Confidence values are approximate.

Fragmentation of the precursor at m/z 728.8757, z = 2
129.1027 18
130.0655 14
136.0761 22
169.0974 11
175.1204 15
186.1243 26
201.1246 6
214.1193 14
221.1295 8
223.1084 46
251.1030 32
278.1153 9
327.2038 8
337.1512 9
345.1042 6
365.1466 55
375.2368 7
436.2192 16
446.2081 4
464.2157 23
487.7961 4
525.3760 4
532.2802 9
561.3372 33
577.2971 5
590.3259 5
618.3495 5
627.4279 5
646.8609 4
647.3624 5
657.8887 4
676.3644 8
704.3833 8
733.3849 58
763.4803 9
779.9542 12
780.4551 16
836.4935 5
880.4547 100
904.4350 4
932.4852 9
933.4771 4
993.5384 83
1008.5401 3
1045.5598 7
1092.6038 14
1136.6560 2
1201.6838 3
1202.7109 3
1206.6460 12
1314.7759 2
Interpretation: SYNVLFGDSVSLR
How sure: 99%
Competing matches: n/a
PTMs: none | Chemical formula: C65H101N17O21 | Calculated mass: 1455.7358 Da | Error: +0.7 ppm | Cleavages seen: 9 of 12 | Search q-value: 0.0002 | Source protein: 2-Cys peroxiredoxin (tpx1, Q9N699) | Position in protein: 113-125 | Precursor neutral mass: 1455.737 Da | Stretches of unproven order: S1-Y2, S9-V10, S11-L12
Identified fragments:
129.1027 18 unassigned
130.0655 14 unassigned
136.0761 22 immonium Y
169.0974 11 unassigned
175.1204 15 y1
186.1243 26 int(NV-CO)
201.1246 6 int(SL)
214.1193 14 int(NV)
221.1295 8 unassigned
223.1084 46 a2
251.1030 32 b2
278.1153 9 int(YN)
327.2038 8 int(NVL)
337.1512 9 a3
345.1042 6 unassigned
365.1466 55 b3
375.2368 7 y3
436.2192 16 a4
446.2081 4 b4-H2O
464.2157 23 b4
487.7961 4 unassigned
525.3760 4 unassigned
532.2802 9 unassigned
561.3372 33 y5
577.2971 5 b5
590.3259 5 unassigned
618.3495 5 unassigned
627.4279 5 unassigned
646.8609 4 unassigned
647.3624 5 unassigned
657.8887 4 unassigned
676.3644 8 y6
704.3833 8 unassigned
733.3849 58 y7
763.4803 9 unassigned
779.9542 12 unassigned
780.4551 16 unassigned
836.4935 5 unassigned
880.4547 100 y8
904.4350 4 unassigned
932.4852 9 unassigned
933.4771 4 unassigned
993.5384 83 y9
1008.5401 3 unassigned
1045.5598 7 unassigned
1092.6038 14 y10
1136.6560 2 unassigned
1201.6838 3 unassigned
1202.7109 3 unassigned
1206.6460 12 y11
1314.7759 2 unassigned

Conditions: This one is from Plasmodium falciparum 3D7. The study identifies proteins associated with var virulence gene regulatory elements in Plasmodium falciparum by targeting a tagged, catalytically inactive Cas9 to var promoters or introns, cross-linking, and immunoprecipitating chromatin for label-free proteomics. A non-targeted dCas9 strain served as background control, with replicate immunoprecipitations per strain. Digestion was done with trypsin. Acquisition details: instrument Q Exactive HF-X, fragmentation HCD.